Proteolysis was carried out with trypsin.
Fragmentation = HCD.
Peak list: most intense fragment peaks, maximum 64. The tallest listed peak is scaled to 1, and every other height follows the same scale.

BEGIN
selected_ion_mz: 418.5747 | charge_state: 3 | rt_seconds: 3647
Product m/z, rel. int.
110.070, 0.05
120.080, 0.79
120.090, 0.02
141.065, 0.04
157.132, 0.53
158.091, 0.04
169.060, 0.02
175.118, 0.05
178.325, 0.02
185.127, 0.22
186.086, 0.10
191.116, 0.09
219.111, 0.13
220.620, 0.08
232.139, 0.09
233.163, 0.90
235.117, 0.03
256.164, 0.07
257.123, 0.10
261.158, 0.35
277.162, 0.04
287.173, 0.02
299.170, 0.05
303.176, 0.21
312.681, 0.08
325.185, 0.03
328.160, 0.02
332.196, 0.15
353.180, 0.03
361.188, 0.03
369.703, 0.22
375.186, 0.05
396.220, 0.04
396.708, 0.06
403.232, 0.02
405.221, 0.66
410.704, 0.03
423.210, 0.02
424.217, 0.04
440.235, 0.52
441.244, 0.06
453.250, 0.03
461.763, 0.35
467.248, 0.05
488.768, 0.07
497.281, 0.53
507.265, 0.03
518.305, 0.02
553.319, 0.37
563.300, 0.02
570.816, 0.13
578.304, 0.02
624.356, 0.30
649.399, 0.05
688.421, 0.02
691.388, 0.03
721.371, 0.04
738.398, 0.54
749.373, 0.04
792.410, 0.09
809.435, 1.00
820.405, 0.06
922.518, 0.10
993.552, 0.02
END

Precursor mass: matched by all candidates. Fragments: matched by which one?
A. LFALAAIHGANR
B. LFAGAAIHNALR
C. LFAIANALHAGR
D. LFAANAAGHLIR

C (LFAIANALHAGR).

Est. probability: 99%
Ion assignments: 110.070: immonium H, 120.080: immonium F, 157.132: int AI-CO, 158.091: y1-NH3, 175.118: y1, 185.127: int AI, 186.086: int AN, 191.116: int FA-CO, 219.111: int FA, 220.620: y4²⁺, 232.139: y2, 233.163: a2, 256.164: int AIA, 257.123: int ANA, 261.158: b2, 277.162: y5²⁺, 299.170: int IAN, 303.176: y3, 312.681: y6²⁺, 332.196: b3, 361.188: y7-NH3²⁺, 369.703: y7²⁺, 396.708: y8-NH3²⁺, 403.232: int FAIA, 405.221: y8²⁺, 423.210: y4-NH3, 440.235: y4, 453.250: y9-NH3²⁺, 461.763: y9²⁺, 488.768: y10-NH3²⁺, 497.281: y10²⁺, 553.319: y5, 570.816: y11²⁺, 624.356: y6, 721.371: y7-NH3, 738.398: y7, 792.410: y8-NH3, 809.435: y8, 922.518: y9, 993.552: y10